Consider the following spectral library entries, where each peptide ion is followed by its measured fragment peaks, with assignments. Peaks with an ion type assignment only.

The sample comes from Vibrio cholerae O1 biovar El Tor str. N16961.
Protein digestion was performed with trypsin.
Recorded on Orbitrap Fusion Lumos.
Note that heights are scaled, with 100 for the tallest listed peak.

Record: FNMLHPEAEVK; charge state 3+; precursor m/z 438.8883
110.072;24 (Imm-H)
120.081;100 (Imm-F)
129.103;12 (y(1)-H2O)
130.087;8 (y(1)-NH3)
147.113;15 (y(1))
234.124;5 (a(2))
246.182;16 (y(2))
262.119;8 (b(2))
336.682;7 (y(6)²⁺)
382.191;7 (internal MLH)
405.212;10 (y(7)²⁺)
427.183;11 (internal PEAE)
446.264;5 (y(4))
526.251;5 (internal PEAEV)
672.357;43 (y(6))
809.416;10 (y(7))
Estimated confidence: secure, 99%